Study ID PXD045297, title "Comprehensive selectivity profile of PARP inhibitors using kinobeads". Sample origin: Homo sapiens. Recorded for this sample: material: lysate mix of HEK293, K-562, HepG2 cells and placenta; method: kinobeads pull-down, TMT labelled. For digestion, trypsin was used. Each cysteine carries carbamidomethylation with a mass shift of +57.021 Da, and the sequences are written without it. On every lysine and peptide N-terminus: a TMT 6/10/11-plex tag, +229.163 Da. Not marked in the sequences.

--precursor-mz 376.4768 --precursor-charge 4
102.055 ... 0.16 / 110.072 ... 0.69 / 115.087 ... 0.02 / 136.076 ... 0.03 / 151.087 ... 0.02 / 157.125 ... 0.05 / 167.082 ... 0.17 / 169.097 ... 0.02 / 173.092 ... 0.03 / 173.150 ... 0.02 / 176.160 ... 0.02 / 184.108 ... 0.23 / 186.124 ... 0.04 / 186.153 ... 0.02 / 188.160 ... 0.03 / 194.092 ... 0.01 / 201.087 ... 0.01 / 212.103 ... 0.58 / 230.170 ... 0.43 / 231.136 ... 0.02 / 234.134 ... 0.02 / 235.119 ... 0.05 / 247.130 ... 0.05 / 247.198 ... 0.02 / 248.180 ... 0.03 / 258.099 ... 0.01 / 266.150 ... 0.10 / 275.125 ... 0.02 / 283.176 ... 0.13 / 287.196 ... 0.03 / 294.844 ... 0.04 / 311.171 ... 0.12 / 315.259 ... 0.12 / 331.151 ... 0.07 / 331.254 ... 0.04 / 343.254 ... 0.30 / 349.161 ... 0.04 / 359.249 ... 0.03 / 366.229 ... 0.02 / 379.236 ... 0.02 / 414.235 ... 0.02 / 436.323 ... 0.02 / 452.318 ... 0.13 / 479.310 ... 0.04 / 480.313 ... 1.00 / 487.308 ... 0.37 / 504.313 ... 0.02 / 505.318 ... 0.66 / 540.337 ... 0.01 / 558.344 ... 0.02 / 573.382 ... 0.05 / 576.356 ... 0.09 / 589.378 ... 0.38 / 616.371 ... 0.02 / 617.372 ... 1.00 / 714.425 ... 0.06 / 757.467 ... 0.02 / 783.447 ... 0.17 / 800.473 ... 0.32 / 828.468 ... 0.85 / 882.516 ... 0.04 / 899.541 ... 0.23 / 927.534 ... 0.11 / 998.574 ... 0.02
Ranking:
1) IHHPNVAEK, very strong, 99%
Formula: C62[13C]8H113N17[15N]2O17
Theoretical neutral mass: 1501.8771 Da
Order not fixed by the main ion series: E8-K9
Assignments:
102.055 ... 0.16 [imm E] / 110.072 ... 0.69 [imm H] / 115.087 ... 0.02 [?] / 136.076 ... 0.03 [?] / 151.087 ... 0.02 [?] / 157.125 ... 0.05 [?] / 167.082 ... 0.17 [?] / 169.097 ... 0.02 [?] / 173.092 ... 0.03 [internal AE-CO] / 173.150 ... 0.02 [?] / 176.160 ... 0.02 [?] / 184.108 ... 0.23 [internal PN-CO] / 186.124 ... 0.04 [?] / 186.153 ... 0.02 [?] / 188.160 ... 0.03 [?] / 194.092 ... 0.01 [?] / 201.087 ... 0.01 [internal AE] / 212.103 ... 0.58 [internal PN] / 230.170 ... 0.43 [cleaved tag] / 231.136 ... 0.02 [?] / 234.134 ... 0.02 [?] / 235.119 ... 0.05 [internal HP] / 247.130 ... 0.05 [internal HH-CO] / 247.198 ... 0.02 [?] / 248.180 ... 0.03 [?] / 258.099 ... 0.01 [?] / 266.150 ... 0.10 [?] / 275.125 ... 0.02 [internal HH] / 283.176 ... 0.13 [?] / 287.196 ... 0.03 [?] / 294.844 ... 0.04 [?] / 311.171 ... 0.12 [internal PNV] / 315.259 ... 0.12 [a_1+] / 331.151 ... 0.07 [?] / 331.254 ... 0.04 [?] / 343.254 ... 0.30 [b_1+] / 349.161 ... 0.04 [internal HPN] / 359.249 ... 0.03 [y_1-NH3+] / 366.229 ... 0.02 [?] / 379.236 ... 0.02 [?] / 414.235 ... 0.02 [?] / 436.323 ... 0.02 [?] / 452.318 ... 0.13 [a_2+] / 479.310 ... 0.04 [?] / 480.313 ... 1.00 [b_2+] / 487.308 ... 0.37 [y_2-H2O+] / 504.313 ... 0.02 [?] / 505.318 ... 0.66 [y_2+] / 540.337 ... 0.01 [?] / 558.344 ... 0.02 [y_3-H2O+] / 573.382 ... 0.05 [?] / 576.356 ... 0.09 [y_3+] / 589.378 ... 0.38 [a_3+] / 616.371 ... 0.02 [?] / 617.372 ... 1.00 [b_3+] / 714.425 ... 0.06 [b_4+] / 757.467 ... 0.02 [?] / 783.447 ... 0.17 [?] / 800.473 ... 0.32 [a_5+] / 828.468 ... 0.85 [b_5+] / 882.516 ... 0.04 [?] / 899.541 ... 0.23 [a_6+] / 927.534 ... 0.11 [b_6+] / 998.574 ... 0.02 [b_7+]